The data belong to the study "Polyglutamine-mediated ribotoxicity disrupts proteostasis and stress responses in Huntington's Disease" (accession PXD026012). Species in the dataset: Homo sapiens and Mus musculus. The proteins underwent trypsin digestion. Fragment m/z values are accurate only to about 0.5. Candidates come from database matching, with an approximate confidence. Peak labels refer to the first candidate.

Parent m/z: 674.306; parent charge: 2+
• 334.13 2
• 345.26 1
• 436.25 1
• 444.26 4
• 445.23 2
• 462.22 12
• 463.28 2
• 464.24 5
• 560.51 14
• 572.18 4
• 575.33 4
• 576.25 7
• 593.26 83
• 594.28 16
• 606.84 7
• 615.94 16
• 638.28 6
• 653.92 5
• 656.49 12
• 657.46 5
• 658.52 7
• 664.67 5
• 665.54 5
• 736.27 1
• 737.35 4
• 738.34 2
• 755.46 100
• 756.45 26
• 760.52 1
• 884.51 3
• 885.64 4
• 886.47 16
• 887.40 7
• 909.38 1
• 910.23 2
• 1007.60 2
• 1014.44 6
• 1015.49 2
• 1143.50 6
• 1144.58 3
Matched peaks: y3 (334.13), y4-H2O (444.26), y4 (462.22), y4 13C (463.28), b4 (464.24), b5-H2O (575.33), b5-NH3 (576.25), b5 (593.26), b5 13C (594.28), y6 (658.52), y7-H2O (737.35), y7 (755.46), y7 13C (756.45), y8 (884.51), b8 (886.47), b8 13C (887.40), b9 (1014.44), b9 13C (1015.49), b10 (1143.50), b10 13C (1144.58)
Peptide matches:
* (+57.02)-ADGYEPPVQESV, possible, 60%
* AD(+57.02)GYEPPVQESV, unlikely, 15%
The site of the modification is ambiguous.
Neutral mass: 1346.597 Da